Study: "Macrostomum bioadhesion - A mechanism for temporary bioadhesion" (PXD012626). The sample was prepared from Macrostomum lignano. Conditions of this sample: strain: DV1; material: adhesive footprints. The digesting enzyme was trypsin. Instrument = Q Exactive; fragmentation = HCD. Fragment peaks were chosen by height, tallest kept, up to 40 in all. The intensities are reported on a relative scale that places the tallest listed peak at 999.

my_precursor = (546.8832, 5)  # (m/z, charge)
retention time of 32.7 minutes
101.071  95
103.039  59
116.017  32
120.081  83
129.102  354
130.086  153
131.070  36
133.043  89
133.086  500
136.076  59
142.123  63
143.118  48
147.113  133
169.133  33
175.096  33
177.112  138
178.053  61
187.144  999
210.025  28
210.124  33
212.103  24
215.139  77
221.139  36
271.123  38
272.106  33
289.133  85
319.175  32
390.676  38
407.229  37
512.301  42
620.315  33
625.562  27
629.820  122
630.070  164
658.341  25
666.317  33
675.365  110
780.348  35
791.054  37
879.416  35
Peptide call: TIYRVSNC(+57.02)VC(+57.02)KPNDSFIRIPYK
Posterior probability: 60%
Other candidates: anything else (prob. 40%)
Fragment assignments:
120.081  imm. F
129.102  y1-H2O
130.086  y1-NH3
133.043  imm. C(cam)
136.076  imm. Y
147.113  y1
187.144  a2
212.103  int PN
215.139  b2
289.133  int C(+57.02)K
407.229  y3
512.301  y8(2+)
675.365  y11(2+)